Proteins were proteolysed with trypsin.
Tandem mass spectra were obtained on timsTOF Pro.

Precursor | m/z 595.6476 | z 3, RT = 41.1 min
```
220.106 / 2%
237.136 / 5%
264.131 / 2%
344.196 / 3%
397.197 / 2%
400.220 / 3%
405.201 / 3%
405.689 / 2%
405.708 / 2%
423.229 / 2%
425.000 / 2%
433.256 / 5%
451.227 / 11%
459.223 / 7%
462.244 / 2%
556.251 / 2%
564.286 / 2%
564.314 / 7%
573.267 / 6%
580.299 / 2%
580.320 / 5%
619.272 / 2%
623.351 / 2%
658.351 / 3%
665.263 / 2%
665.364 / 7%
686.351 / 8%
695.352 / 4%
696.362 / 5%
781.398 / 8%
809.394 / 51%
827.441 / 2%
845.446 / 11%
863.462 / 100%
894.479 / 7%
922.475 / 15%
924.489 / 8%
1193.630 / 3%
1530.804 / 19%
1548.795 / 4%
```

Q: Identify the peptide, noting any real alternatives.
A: VHPVFDNLPTTIFER (confidence 99%)

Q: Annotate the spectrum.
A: 451.227 [y3], 564.314 [y4], 665.364 [y5], 863.462 [y7], 1548.795 [y13], 237.136 [b2], 433.256 [b4], 580.320 [b5], 695.352 [b6], 809.394 [b7], 405.201 [b7^2+], 922.475 [b8], 845.446 [y7-H2O], 423.229 [y7-H2O^2+], 1530.804 [y13-H2O], 781.398 [a7], 894.479 [a8], 344.196 [internal PVF], 459.223 [internal PVFD], 573.267 [internal PVFDN], 686.351 [internal PVFDNL]

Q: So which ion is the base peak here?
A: mz=863.462; ion=y7; description=the last 7 residues (PTTIFER), charge 1+

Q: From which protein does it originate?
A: Aspartate aminotransferase (CCNA_00775, A0A0H3C4K9), residues 2 to 16.